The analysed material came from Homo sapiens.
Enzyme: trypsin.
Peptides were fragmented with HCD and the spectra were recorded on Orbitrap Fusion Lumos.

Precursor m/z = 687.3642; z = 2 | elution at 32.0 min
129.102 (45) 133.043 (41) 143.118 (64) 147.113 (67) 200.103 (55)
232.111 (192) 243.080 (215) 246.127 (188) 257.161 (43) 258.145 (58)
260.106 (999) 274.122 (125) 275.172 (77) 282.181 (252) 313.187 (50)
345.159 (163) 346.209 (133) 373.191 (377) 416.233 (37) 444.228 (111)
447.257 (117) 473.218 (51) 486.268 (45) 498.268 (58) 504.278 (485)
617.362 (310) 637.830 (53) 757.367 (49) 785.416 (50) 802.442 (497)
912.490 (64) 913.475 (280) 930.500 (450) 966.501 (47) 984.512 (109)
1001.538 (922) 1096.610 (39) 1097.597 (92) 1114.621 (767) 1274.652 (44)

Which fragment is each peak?
y1-H2O+ 129.102, imm C(cam) 133.043, y1+ 147.113, int. AQ 200.103, a2+ 232.111, int. C(+57.02)L-CO 246.127, y2-H2O+ 257.161, y2-NH3+ 258.145, b2+ 260.106, int. C(+57.02)L 274.122, y2+ 275.172, int. LAQ 313.187, int. C(+57.02)LA 345.159, y3+ 346.209, b3+ 373.191, a4+ 416.233, b4+ 444.228, y4+ 447.257, int. C(+57.02)LAQ 473.218, y5-H2O+ 486.268, y5+ 504.278, y6+ 617.362, y12++ 637.830, b7+ 757.367, y8-NH3+ 785.416, y8+ 802.442, y9-H2O+ 912.490, y9-NH3+ 913.475, y9+ 930.500, y10-NH3+ 984.512, y10+ 1001.538, y11-H2O+ 1096.610, y11-NH3+ 1097.597, y11+ 1114.621, y12+ 1274.652

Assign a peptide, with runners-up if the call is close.
VC(+57.02)LAQNALGTAQK 99%